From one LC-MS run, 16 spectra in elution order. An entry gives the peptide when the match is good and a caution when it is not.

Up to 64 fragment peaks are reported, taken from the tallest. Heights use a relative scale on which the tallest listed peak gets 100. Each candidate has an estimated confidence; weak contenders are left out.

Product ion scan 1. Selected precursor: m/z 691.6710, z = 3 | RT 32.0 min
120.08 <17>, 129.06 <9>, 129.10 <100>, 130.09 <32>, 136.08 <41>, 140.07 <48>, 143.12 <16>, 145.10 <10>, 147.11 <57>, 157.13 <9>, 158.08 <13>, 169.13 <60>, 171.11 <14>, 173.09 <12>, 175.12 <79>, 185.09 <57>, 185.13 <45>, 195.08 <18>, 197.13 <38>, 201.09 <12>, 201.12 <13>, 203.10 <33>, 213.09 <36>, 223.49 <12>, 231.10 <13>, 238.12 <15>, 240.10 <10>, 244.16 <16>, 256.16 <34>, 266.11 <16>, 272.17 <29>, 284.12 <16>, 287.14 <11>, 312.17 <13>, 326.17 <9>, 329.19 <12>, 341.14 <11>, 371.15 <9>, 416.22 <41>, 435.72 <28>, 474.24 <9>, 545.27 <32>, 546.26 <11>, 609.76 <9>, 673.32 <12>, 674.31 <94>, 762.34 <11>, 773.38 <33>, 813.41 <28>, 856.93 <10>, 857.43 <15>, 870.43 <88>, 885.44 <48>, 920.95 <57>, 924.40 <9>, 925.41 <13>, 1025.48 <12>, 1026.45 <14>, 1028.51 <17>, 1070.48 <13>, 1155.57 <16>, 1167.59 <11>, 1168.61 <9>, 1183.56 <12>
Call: ETAGSTNSRPSIPVEESPGR with an M+2 precursor 0.99
Chemical formula: C84H139N27O34; Share of listed intensity explained: 56%; Source protein: Metal transporter CNNM3 (Cnnm3, Q32NY4)
Fragment assignments: {"175.12": "y1", "329.19": "y3", "416.22": "y4", "545.27": "y5", "674.31": "y6", "773.38": "y7", "870.43": "y8", "435.72": "y8^2", "813.41": "y15^2", "856.93": "y16^2", "885.44": "y17^2", "920.95": "y18^2", "231.10": "b2", "312.17": "y3-NH3", "213.09": "b2-H2O", "284.12": "b3-H2O", "341.14": "b4-H2O", "1070.48": "b11-H2O", "1183.56": "b12-H2O", "203.10": "a2", "129.06": "internal AG", "145.10": "internal TA-CO", "169.13": "internal PV-CO", "173.09": "internal TA", "185.09": "internal PS", "197.13": "internal PV", "201.12": "internal SI", "326.17": "internal PVE", "857.43": "y16^2 13C"}

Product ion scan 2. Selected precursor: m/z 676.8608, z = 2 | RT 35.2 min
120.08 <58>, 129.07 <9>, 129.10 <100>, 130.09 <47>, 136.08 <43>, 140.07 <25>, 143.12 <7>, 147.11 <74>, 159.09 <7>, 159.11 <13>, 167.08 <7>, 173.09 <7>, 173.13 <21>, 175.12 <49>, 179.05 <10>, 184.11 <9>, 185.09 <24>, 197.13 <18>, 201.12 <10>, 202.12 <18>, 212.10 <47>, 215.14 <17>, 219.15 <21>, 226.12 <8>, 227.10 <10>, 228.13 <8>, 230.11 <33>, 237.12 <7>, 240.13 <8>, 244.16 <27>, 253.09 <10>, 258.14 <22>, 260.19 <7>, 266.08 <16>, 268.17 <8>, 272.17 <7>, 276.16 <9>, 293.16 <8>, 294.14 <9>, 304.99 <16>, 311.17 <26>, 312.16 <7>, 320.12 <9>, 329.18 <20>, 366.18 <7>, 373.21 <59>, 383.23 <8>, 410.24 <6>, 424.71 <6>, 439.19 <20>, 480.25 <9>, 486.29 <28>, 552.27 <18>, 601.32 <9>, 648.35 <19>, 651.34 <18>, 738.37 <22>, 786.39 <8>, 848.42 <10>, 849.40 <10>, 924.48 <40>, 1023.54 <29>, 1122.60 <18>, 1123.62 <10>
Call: QTVVSVHDLPEK with an M+1 precursor 0.99
Chemical formula: C59H98N16O20; Share of listed intensity explained: 55%; Source protein: Cytoplasmic dynein 2 intermediate chain 1 (Dync2i1, Q8C761)
Fragment assignments: {"147.11": "y1", "276.16": "y2", "373.21": "y3", "486.29": "y4", "601.32": "y5", "738.37": "y6", "924.48": "y8", "1023.54": "y9", "230.11": "b2", "329.18": "b3", "129.10": "y1-H2O", "130.09": "y1-NH3", "258.14": "y2-H2O", "212.10": "b2-H2O", "311.17": "b3-H2O", "312.16": "b3-NH3", "410.24": "b4-H2O", "848.42": "b8-H2O", "849.40": "b8-NH3", "424.71": "b8-H2O^2", "202.12": "a2", "173.13": "internal TV-CO", "201.12": "internal TV", "227.10": "internal PE", "253.09": "internal HD", "366.18": "internal HDL", "439.19": "internal SVHD"}

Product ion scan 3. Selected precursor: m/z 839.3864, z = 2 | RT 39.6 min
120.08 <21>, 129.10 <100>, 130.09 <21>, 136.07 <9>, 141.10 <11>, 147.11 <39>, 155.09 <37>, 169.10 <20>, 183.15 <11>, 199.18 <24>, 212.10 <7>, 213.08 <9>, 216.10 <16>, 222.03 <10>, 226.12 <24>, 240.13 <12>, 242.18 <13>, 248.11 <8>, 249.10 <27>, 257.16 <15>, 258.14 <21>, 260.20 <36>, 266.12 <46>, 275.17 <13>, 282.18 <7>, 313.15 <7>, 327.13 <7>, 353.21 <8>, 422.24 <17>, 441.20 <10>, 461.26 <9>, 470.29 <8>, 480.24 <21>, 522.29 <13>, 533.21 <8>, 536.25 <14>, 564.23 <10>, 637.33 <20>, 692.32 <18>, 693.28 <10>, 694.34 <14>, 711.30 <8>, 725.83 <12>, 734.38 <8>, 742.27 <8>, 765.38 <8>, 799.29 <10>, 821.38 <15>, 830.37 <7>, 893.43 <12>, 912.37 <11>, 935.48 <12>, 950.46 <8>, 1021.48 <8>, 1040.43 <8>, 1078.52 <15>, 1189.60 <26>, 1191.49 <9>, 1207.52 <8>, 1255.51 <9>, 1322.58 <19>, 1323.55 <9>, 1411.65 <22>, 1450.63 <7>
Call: HQSEMEGLQSQFQK with an M+1 precursor 0.99
Chemical formula: C70H109N21O25S; Share of listed intensity explained: 46%; Source protein: Pericentrin (Pcnt, P48725)
Fragment assignments: {"147.11": "y1", "275.17": "y2", "422.24": "y3", "637.33": "y5", "765.38": "y6", "935.48": "y8", "1411.65": "y12", "266.12": "b2", "742.27": "b6", "799.29": "b7", "912.37": "b8", "1040.43": "b9", "564.23": "b10^2", "1255.51": "b11", "129.10": "y1-H2O", "130.09": "y1-NH3", "257.16": "y2-H2O", "258.14": "y2-NH3", "248.11": "b2-H2O", "249.10": "b2-NH3", "693.28": "b12-NH3^2", "830.37": "p-NH3^2", "120.08": "immonium F"}

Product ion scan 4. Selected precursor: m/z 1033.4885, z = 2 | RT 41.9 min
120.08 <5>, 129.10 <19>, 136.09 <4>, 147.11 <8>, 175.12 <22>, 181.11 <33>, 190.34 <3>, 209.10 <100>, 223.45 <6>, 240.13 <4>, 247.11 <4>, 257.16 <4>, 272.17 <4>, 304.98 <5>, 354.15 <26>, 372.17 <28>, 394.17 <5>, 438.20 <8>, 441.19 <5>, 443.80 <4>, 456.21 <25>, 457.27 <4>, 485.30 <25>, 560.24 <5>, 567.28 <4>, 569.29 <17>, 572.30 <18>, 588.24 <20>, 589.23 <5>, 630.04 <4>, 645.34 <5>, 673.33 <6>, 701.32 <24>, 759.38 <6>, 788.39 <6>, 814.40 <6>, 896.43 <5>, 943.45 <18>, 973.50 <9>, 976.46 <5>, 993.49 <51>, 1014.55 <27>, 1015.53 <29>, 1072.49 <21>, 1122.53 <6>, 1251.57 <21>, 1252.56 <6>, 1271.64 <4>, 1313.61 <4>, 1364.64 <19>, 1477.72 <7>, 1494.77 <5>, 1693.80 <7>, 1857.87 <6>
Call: HAYSEILEEPHNC(+57.02)PLQK with an M+1 precursor 0.99
Chemical formula: C90H137N25O29S; Share of listed intensity explained: 64%; Source protein: CST complex subunit CTC1 (Ctc1, Q5SUQ9)
Fragment assignments: {"147.11": "y1", "485.30": "y4", "645.34": "y5", "759.38": "y6", "896.43": "y7", "993.49": "y8", "1122.53": "y9", "1251.57": "y10", "1364.64": "y11", "1477.72": "y12", "1693.80": "y14", "209.10": "b2", "372.17": "b3", "588.24": "b5", "701.32": "b6", "814.40": "b7", "943.45": "b8", "1072.49": "b9", "129.10": "y1-H2O", "257.16": "y2-H2O", "976.46": "y8-NH3", "354.15": "b3-H2O", "441.19": "b4-H2O", "181.11": "a2"}

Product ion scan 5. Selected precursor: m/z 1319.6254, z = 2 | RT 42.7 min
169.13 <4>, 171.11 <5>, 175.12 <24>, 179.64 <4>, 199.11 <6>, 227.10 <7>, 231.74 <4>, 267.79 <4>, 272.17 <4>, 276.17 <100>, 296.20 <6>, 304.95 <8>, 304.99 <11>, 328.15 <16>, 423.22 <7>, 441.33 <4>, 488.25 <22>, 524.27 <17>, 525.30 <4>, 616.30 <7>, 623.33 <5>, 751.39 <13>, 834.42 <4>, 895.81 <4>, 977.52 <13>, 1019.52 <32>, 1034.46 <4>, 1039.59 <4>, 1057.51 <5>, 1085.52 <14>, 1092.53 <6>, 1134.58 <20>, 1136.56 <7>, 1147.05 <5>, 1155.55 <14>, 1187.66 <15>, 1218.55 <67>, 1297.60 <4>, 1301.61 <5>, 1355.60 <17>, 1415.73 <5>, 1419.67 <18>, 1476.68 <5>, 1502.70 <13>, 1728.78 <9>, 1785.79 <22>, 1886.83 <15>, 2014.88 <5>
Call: TPEPVVQTGPEFHPSTSTEQPDTR with an M+1 precursor 0.99
Chemical formula: C113H173N31O42; Share of listed intensity explained: 70%; Source protein: Mediator of DNA damage checkpoint protein 1 (Mdc1, Q5PSV9)
Fragment assignments: {"175.12": "y1", "276.17": "y2", "488.25": "y4", "616.30": "y5", "1034.46": "y9", "1218.55": "y11", "1355.60": "y12", "1502.70": "y13", "1728.78": "y15", "1785.79": "y16", "1886.83": "y17", "2014.88": "y18", "1057.51": "y19^2", "1155.55": "y21^2", "199.11": "b2", "328.15": "b3", "524.27": "b5", "623.33": "b6", "751.39": "b7", "1419.67": "b13", "1147.05": "y21-NH3^2", "171.11": "a2", "227.10": "internal PE", "296.20": "internal PVV", "423.22": "internal PEPV", "525.30": "internal PVVQT"}

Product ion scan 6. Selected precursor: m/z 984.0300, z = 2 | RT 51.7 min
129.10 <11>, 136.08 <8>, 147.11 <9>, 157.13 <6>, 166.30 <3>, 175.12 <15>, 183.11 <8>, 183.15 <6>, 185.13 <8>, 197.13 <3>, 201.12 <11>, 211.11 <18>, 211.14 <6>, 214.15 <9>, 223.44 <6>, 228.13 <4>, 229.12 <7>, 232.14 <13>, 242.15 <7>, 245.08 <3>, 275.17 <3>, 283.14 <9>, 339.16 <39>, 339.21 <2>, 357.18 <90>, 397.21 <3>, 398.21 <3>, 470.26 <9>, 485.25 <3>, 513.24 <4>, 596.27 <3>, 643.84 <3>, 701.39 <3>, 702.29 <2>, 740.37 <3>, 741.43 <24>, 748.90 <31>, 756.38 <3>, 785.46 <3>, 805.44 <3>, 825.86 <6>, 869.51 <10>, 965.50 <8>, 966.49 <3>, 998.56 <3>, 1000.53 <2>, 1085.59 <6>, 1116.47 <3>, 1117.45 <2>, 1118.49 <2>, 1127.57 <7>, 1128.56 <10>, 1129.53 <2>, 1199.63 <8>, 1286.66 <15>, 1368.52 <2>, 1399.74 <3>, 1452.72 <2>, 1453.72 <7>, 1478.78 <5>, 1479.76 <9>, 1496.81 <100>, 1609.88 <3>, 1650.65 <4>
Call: EVQIPISNSEKPQELVR with an M+1 precursor 0.99
Chemical formula: C85H144N24O29; Share of listed intensity explained: 71%
Fragment assignments: {"175.12": "y1", "741.43": "y6", "869.51": "y7", "998.56": "y8", "1085.59": "y9", "1199.63": "y10", "1286.66": "y11", "643.84": "y11^2", "1399.74": "y12", "1496.81": "y13", "748.90": "y13^2", "1609.88": "y14", "805.44": "y14^2", "229.12": "b2", "357.18": "b3", "470.26": "b4", "1478.78": "y13-H2O", "1479.76": "y13-NH3", "211.11": "b2-H2O", "339.16": "b3-H2O", "201.12": "a2", "183.15": "internal IP-CO", "211.14": "internal IP", "214.15": "internal QI-CO", "228.13": "internal VQ", "242.15": "internal QI"}

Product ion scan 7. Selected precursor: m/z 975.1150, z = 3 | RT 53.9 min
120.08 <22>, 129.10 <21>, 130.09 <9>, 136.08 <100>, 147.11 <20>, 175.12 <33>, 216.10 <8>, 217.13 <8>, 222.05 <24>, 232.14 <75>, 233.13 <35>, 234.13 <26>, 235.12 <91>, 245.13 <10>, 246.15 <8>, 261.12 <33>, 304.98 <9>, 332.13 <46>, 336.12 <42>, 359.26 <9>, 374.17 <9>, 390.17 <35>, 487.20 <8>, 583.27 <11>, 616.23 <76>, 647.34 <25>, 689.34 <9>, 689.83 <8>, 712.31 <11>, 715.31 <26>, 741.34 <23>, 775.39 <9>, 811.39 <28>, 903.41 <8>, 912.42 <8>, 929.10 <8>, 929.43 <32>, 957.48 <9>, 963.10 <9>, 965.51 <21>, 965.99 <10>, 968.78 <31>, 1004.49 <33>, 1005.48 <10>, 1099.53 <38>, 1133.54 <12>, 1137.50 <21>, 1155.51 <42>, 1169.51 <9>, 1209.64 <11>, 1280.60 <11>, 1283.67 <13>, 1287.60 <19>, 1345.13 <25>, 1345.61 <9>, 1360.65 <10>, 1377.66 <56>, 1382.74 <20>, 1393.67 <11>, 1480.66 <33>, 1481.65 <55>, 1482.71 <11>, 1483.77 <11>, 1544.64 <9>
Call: SMVHQEVNTEPYEPFETQQGDLSQK with an M+2 precursor 0.90
Chemical formula: C125H189N33O46S; Share of listed intensity explained: 35%; Source protein: E3 ubiquitin-protein ligase TTC3 (Ttc3, O88196)
Fragment assignments: {"147.11": "y1", "647.34": "y6", "775.39": "y7", "1004.49": "y9", "1133.54": "y10", "1280.60": "y11", "1377.66": "y12", "689.34": "y12^2", "583.27": "b5", "712.31": "b6", "811.39": "b7", "1155.51": "b10", "1544.64": "b13", "129.10": "y1-H2O", "130.09": "y1-NH3", "1360.65": "y12-NH3", "1137.50": "b10-H2O", "968.78": "p-NH3^3", "374.17": "internal EPF", "390.17": "internal EPY", "120.08": "immonium F", "136.08": "immonium Y"}

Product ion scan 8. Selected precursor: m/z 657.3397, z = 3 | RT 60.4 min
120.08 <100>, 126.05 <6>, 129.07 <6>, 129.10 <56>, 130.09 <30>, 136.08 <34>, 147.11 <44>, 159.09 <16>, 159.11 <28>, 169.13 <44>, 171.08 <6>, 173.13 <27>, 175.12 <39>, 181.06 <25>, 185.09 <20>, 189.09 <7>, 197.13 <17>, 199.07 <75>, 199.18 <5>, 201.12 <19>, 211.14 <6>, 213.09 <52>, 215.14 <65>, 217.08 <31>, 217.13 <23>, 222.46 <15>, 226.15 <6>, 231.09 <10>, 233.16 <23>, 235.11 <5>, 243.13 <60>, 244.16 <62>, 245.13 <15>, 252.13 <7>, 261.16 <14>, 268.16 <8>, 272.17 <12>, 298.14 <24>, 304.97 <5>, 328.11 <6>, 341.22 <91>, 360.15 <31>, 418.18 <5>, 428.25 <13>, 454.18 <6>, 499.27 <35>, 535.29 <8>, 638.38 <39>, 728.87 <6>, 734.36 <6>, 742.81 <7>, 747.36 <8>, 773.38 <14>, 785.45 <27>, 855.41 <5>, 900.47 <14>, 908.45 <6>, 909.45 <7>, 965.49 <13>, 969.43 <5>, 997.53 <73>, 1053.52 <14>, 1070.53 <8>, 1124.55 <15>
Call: KELGPLPDDDDMASPKLK with an M+1 precursor 0.45; else SLC(+57.02)KLSM(+15.99)KPLGEGPPDPK 0.05; else something unlisted 0.50
Fragment assignments for the first candidate: {"147.11": "y1", "428.25": "b4", "638.38": "b6", "965.49": "b9", "855.41": "b16^2", "129.10": "y1-H2O", "130.09": "y1-NH3"}

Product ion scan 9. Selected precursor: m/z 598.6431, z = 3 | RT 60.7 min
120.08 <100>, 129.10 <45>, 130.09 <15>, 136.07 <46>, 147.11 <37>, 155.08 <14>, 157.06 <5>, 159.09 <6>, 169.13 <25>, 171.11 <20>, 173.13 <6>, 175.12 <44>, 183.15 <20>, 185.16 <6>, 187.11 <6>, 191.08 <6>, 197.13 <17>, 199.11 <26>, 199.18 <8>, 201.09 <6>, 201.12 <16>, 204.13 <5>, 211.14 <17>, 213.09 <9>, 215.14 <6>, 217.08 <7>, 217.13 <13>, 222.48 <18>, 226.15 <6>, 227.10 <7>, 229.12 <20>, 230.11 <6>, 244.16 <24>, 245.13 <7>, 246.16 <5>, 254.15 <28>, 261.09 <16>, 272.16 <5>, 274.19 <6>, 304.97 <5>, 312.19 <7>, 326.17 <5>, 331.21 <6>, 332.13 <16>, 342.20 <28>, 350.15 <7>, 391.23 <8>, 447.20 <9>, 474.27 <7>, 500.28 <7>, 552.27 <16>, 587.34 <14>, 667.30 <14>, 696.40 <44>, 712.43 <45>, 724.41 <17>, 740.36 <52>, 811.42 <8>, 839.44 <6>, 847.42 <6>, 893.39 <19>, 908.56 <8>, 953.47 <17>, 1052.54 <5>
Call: TPLMEAVVNN(+0.98)HLEVAR 0.90; else TPLMEAVVN(+0.98)NHLEVAR 0.10
Chemical formula: C77H128N22O25S; Share of listed intensity explained: 16%; Source protein: Histone-lysine N-methyltransferase EHMT2 (Ehmt2, Q9Z148)
Fragment assignments for the first candidate: {"175.12": "y1", "246.16": "y2", "474.27": "y4", "587.34": "y5", "724.41": "y6", "839.44": "y7", "953.47": "y8", "1052.54": "y9", "199.11": "b2", "312.19": "b3", "171.11": "a2"}

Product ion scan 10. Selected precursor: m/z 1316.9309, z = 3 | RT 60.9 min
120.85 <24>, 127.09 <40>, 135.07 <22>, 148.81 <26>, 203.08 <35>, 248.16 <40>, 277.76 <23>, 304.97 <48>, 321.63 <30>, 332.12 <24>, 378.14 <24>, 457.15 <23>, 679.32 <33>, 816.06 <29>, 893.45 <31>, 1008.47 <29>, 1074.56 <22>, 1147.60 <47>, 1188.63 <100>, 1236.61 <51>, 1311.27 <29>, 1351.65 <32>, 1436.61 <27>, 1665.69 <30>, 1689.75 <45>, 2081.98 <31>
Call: AMETSTQSSGDHQEQHISVQEMQELKDTLSQSETK with an M+1 precursor 0.55; else something unlisted 0.45
Fragment assignments: {"248.16": "y2", "679.32": "y6", "893.45": "y8", "1008.47": "y9", "203.08": "b2", "332.12": "b3"}

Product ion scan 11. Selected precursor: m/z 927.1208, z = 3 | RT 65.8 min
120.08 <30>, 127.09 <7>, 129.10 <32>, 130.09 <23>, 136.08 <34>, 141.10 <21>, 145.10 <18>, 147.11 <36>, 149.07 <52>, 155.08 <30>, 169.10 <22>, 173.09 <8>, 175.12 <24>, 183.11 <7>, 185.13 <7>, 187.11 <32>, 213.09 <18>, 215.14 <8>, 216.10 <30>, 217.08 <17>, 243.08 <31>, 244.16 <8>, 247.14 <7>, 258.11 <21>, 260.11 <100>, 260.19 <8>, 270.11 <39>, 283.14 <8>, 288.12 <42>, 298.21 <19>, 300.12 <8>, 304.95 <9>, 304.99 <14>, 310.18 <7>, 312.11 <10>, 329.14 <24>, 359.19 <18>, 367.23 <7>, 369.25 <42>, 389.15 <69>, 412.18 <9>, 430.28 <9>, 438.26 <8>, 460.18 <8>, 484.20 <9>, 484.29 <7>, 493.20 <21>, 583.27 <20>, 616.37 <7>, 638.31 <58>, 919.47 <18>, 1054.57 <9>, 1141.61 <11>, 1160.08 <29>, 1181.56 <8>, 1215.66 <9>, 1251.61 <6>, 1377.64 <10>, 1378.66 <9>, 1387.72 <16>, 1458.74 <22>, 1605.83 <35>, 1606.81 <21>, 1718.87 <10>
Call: MQEAPDSTTVIFAGDTNLRDQEVIK with an M+1 precursor 0.90
Chemical formula: C118H192N32O43S; Share of listed intensity explained: 39%; Source protein: Tyrosyl-DNA phosphodiesterase 2 (Tdp2, Q9JJX7)
Fragment assignments: {"147.11": "y1", "260.19": "y2", "616.37": "y5", "1215.66": "y10", "1387.72": "y12", "1458.74": "y13", "1605.83": "y14", "1718.87": "y15", "1160.08": "y21^2", "260.11": "b2", "389.15": "b3", "460.18": "b4", "129.10": "y1-H2O", "130.09": "y1-NH3", "1251.61": "y23-NH3^2", "243.08": "b2-NH3", "300.12": "internal PDS", "329.14": "internal QEA", "120.08": "immonium F"}

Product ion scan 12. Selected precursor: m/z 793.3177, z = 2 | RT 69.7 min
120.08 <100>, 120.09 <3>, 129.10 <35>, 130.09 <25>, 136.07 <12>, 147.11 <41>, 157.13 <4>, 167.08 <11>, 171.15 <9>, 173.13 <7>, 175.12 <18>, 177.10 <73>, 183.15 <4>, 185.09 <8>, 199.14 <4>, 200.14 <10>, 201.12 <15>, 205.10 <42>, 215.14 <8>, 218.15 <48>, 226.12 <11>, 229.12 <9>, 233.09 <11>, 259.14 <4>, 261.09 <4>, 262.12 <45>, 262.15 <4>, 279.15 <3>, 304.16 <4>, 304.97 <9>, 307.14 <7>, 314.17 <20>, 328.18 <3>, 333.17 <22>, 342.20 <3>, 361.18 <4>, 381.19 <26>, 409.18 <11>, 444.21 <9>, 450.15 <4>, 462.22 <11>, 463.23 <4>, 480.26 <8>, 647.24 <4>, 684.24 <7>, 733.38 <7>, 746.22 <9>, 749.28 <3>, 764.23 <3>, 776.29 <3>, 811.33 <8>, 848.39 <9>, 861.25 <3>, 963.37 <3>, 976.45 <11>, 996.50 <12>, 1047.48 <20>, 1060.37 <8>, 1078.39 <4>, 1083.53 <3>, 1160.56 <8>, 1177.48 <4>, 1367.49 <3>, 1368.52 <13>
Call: GFGFVDFNSEEDAK + an aluminium ion in place of three protons (+23.958 Da) (site open) 0.90
Source protein: Nucleolin (Ncl, P09405)
Fragment assignments: {"147.11": "y1", "218.15": "y2", "333.17": "y3", "462.22": "y4", "963.37": "y8", "1078.39": "y9", "205.10": "b2", "262.12": "b3", "409.18": "b4", "129.10": "y1-H2O", "130.09": "y1-NH3", "200.14": "y2-H2O", "201.12": "y2-NH3", "444.21": "y4-H2O", "684.24": "y6-H2O", "1060.37": "y9-H2O", "177.10": "a2", "381.19": "a4", "304.16": "internal GFV", "120.08": "immonium F"}

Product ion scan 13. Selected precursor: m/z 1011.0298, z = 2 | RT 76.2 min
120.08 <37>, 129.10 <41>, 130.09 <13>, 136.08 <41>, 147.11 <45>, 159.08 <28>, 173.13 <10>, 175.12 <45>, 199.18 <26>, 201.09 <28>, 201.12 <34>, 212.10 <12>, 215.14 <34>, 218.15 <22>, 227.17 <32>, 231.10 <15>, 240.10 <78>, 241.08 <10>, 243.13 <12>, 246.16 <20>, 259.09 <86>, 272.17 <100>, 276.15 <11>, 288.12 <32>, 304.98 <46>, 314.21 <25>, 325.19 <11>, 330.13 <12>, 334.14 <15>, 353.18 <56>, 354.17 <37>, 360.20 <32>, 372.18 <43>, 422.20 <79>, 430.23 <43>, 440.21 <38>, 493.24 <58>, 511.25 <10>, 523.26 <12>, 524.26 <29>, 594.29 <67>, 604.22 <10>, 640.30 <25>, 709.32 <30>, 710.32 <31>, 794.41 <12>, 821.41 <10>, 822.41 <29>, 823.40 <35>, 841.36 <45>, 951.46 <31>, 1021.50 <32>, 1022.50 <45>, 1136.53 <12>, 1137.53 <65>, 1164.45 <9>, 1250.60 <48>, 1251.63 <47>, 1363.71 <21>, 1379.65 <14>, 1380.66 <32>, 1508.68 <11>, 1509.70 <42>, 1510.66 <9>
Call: EEILATLN(+0.98)DLIHNIPDAK with an M+1 precursor 0.50; else something unlisted 0.50
Fragment assignments: {"147.11": "y1", "218.15": "y2", "430.23": "y4", "794.41": "y7", "259.09": "b2", "372.18": "b3", "1363.71": "b12", "129.10": "y1-H2O", "130.09": "y1-NH3", "201.12": "y2-NH3", "241.08": "b2-H2O", "231.10": "a2"}

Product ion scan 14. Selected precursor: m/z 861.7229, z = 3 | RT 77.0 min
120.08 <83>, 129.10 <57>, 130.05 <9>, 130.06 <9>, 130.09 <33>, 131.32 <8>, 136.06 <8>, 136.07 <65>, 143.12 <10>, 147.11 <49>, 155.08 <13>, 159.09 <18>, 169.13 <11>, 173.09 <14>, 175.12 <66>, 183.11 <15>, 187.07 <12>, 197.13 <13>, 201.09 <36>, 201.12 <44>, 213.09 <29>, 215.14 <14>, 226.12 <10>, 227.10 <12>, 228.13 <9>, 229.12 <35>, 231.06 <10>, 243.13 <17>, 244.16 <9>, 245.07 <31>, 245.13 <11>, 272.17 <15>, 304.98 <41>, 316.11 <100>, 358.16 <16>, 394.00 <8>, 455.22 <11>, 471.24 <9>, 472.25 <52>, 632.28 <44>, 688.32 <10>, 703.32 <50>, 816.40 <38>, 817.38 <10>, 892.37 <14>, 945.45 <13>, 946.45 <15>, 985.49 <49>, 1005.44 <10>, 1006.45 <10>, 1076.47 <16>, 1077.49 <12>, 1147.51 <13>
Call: AEDLPGPAFENYEAMELAC(+57.02)PAER with an M+3 precursor 0.85; else something unlisted 0.15
Chemical formula: C111H166N28O39S2; Share of listed intensity explained: 60%
Fragment assignments: {"175.12": "y1", "472.25": "y4", "632.28": "y5", "703.32": "y6", "816.40": "y7", "945.45": "y8", "1076.47": "y9", "1147.51": "y10", "201.09": "b2", "316.11": "b3", "455.22": "y4-NH3", "173.09": "a2", "155.08": "internal PG", "201.12": "internal DL-CO", "215.14": "internal EL-CO", "226.12": "internal GPA", "229.12": "internal DL", "243.13": "internal EL", "245.07": "internal ED", "358.16": "internal EDL", "120.08": "immonium F", "136.07": "immonium Y", "946.45": "y8 13C"}

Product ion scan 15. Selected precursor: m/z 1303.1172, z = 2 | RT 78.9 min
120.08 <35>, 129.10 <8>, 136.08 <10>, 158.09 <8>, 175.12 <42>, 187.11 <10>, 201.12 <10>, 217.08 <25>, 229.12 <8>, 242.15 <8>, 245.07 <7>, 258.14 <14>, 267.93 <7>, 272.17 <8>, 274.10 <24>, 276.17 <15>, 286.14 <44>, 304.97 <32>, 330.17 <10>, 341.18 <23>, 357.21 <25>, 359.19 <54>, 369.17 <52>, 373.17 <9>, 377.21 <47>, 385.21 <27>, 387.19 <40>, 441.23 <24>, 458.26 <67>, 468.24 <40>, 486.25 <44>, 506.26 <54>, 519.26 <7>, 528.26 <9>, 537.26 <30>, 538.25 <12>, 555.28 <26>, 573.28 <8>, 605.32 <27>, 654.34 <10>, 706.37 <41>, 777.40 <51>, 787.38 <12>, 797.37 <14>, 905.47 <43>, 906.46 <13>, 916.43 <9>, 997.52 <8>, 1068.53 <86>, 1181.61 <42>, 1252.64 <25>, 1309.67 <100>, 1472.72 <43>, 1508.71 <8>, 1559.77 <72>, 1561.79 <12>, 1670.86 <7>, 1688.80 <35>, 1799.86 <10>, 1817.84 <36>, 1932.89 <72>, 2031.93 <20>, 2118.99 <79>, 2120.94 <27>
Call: TN(+0.98)GLVSVDEESYGALYQATVETTR with an M+1 precursor 0.90
Chemical formula: C111H174N28O44; Share of listed intensity explained: 83%; Source protein: F-box only protein 30 (Fbxo30, Q8BJL1)
Fragment assignments: {"175.12": "y1", "276.17": "y2", "377.21": "y3", "506.26": "y4", "605.32": "y5", "706.37": "y6", "777.40": "y7", "905.47": "y8", "1068.53": "y9", "1181.61": "y10", "1252.64": "y11", "1309.67": "y12", "1472.72": "y13", "1559.77": "y14", "1688.80": "y15", "1817.84": "y16", "1932.89": "y17", "2031.93": "y18", "2118.99": "y19", "217.08": "b2", "274.10": "b3", "387.19": "b4", "486.25": "b5", "573.28": "b6", "787.38": "b8", "916.43": "b9", "158.09": "y1-NH3", "1799.86": "y16-H2O", "369.17": "b4-H2O", "468.24": "b5-H2O", "555.28": "b6-H2O", "654.34": "b7-H2O", "359.19": "a4", "458.26": "a5", "187.11": "internal VS", "201.12": "internal TV", "229.12": "internal VE", "242.15": "internal GAL", "245.07": "internal DE", "286.14": "internal N(+0.98)GL", "330.17": "internal TVE", "357.21": "internal GLVS", "385.21": "internal N(+0.98)GLV", "136.08": "immonium Y"}

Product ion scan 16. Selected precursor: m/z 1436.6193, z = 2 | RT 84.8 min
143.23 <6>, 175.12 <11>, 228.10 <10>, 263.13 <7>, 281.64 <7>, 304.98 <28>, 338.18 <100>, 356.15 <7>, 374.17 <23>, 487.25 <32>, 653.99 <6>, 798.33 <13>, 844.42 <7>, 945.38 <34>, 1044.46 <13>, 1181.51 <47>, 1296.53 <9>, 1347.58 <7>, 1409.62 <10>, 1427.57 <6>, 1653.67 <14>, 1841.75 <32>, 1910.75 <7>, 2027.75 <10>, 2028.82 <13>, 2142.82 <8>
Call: SSAQLLEDWGMEDIDHVFSEEDYR with an M+1 precursor 0.99
Chemical formula: C124H179N31O46S; Share of listed intensity explained: 79%; Source protein: Chromodomain-helicase-DNA-binding protein 4 (Chd4, Q6PDQ2)
Fragment assignments: {"175.12": "y1", "338.18": "y2", "798.33": "y6", "945.38": "y7", "1044.46": "y8", "1181.51": "y9", "1296.53": "y10", "1409.62": "y11", "1653.67": "y13", "1841.75": "y15", "2142.82": "y17", "374.17": "b4", "487.25": "b5", "1347.58": "b12", "228.10": "b3-H2O", "356.15": "b4-H2O"}

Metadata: Source organism: Mus musculus. Digestion enzyme: trypsin. The peptide ions were fragmented by HCD; the mass spectrometer was Q Exactive HF.